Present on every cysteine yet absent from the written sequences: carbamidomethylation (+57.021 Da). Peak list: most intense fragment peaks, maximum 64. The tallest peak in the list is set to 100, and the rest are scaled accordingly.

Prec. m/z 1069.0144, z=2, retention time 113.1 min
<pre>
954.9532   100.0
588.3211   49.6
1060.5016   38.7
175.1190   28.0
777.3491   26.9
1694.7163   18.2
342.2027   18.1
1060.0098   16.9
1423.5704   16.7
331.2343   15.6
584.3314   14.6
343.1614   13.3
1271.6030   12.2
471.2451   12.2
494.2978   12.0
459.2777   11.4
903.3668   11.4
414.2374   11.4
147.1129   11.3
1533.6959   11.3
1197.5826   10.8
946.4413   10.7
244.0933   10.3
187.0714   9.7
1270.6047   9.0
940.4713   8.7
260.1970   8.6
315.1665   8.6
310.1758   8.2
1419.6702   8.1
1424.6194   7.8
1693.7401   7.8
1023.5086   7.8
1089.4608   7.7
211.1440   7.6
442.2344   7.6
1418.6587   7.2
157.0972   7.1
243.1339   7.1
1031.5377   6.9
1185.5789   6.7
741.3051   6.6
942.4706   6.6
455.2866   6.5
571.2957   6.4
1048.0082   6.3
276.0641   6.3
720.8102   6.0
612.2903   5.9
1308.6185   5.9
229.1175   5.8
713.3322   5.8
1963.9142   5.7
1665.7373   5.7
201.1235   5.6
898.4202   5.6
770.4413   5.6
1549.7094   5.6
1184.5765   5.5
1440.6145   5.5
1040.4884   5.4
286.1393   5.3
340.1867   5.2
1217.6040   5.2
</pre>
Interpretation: LDILEIGNYWGCDEGARR (0.99)
PTMs: only the fixed ones
Chemical formula: C92H141N27O30S
Calculated mass: 2136.0058 Da
Matched intensity: 59%
Backbone bonds with an ion: 10 of 17
Species: Nematostella vectensis
Neutral mass: 2136.014 Da
Cleavage: one end was not made by the enzyme
Peaks accounted for: 175.1190 -> y1+, 187.0714 -> int(EG), 201.1235 -> a2+, 229.1175 -> b2+, 243.1339 -> int(LE), 276.0641 -> int(CD), 342.2027 -> b3+, 455.2866 -> b4+, 459.2777 -> y4+, 471.2451 -> int(DILE), 571.2957 -> y5-NH3+, 584.3314 -> b5+, 588.3211 -> y5+, 720.8102 -> y12++, 777.3491 -> y13++, 898.4202 -> y15++, 903.3668 -> y8-NH3+, 946.4413 -> y16-NH3++, 954.9532 -> y16++, 1031.5377 -> b9+, 1060.0098 -> parent-H2O++, 1060.5016 -> parent-NH3++, 1089.4608 -> y9-NH3+, 1217.6040 -> b10+, 1423.5704 -> y12-NH3+, 1440.6145 -> y12+, 1549.7094 -> b13+, 1665.7373 -> y14-NH3+

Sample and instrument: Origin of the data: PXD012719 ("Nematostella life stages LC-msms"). The biological source of the sample is Nematostella vectensis. Protein cleavage by trypsin. Measured on Q Exactive (HCD).